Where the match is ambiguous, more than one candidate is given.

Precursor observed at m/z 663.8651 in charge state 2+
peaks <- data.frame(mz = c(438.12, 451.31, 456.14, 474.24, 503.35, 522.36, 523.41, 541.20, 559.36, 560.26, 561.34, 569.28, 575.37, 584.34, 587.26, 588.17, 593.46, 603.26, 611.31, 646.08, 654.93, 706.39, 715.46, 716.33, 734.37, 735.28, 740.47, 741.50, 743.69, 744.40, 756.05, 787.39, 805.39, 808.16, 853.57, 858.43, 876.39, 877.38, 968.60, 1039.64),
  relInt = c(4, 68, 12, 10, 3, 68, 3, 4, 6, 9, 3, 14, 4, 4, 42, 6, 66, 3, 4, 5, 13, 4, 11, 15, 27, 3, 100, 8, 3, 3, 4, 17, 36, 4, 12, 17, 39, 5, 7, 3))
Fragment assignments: y1 = 451.31, b5-H2O = 456.14, b5 = 474.24, y2 = 522.36, y2 M+1 = 523.41, a6 = 559.36, b6-H2O = 569.28, y3-H2O = 575.37, b6 = 587.26, b6 M+1 = 588.17, y3 = 593.46, precursor-H2O(2+) = 654.93, a7 = 706.39, b7-H2O = 716.33, b7 = 734.37, b7 M+1 = 735.28, y4 = 740.47, y4 M+1 = 741.50, b8-H2O = 787.39, b8 = 805.39, y5 = 853.57, b9-H2O = 858.43, b9 = 876.39, b9 M+1 = 877.38, y6 = 968.60, y7 = 1039.64
Possible peptides:
1. TGEADIFAAK(tmtpro) [99%]
Mods: a TMTpro tag on K10
Monoisotopic mass: 1325.7152 Da
Matched intensity: 91%
Cleavages seen: 7 of 9
Organism: Drosophila melanogaster
Precursor neutral mass: 1325.716 Da

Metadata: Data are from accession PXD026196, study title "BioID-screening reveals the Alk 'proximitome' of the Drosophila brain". The sample is from Drosophila melanogaster. Proteolytic enzyme: trypsin. Peptides were fragmented with CID and the spectra were recorded on Orbitrap Fusion Lumos. The fragment scans are low resolution (about ±0.5 m/z).